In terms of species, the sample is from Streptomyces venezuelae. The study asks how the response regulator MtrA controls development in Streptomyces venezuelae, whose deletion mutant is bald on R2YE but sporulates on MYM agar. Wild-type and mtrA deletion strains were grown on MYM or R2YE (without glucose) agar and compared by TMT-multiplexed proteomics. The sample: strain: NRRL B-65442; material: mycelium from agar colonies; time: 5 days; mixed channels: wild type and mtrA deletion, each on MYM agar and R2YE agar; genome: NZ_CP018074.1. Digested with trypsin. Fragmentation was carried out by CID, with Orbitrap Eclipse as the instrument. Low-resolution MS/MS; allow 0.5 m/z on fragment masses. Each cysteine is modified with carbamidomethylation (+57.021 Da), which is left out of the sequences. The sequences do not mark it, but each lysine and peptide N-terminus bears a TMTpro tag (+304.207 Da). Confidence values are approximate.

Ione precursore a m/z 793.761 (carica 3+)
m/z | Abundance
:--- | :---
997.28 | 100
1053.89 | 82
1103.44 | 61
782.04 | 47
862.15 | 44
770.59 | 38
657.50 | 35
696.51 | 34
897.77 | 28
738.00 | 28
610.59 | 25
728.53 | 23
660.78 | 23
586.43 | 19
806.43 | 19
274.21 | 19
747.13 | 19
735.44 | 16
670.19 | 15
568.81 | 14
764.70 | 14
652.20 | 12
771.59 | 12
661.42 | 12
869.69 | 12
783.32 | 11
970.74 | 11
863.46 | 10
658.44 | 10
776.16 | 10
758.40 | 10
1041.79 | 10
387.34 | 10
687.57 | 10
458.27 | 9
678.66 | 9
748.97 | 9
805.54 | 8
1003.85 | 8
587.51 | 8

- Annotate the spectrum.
  274.21: y2 +VR | 387.34: y3 +L | 458.27: y4 +A | 586.43: y5 +Q | 657.50: y6 +A | 770.59: y7 +L | 869.69: y8 +V | 970.74: y9 +T | 1041.79: y10 +A | 735.44: b4 | 806.43: b5 +A | 863.46: b6 +G | 670.19: b11++ | 805.54: b14++ +ATV | 862.15: b15++ +L | 897.77: b16++ +A | 997.28: b18++ +QA | 1053.89: b19++ +L | 1103.44: b20++ +V | 610.59: b10-H2O++ | 696.51: b12-H2O++ | 747.13: b13-H2O++ | 587.51: y5 M+1 | 658.44: y6 M+1 | 771.59: y7 M+1

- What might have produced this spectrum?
  TDDVAGDGTTTATVLAQALVR
How sure: 0.99

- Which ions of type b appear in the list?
  b4, b5, b6, b11, b14, b15, b16, b18, b19 and b20.

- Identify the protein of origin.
  Chaperonin GroEL (groL, A0A5P2AT64), residues 80 to 100.

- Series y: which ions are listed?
  y2, y3, y4, y5, y6, y7, y8, y9 and y10.

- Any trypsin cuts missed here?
  Missed cleavages: none.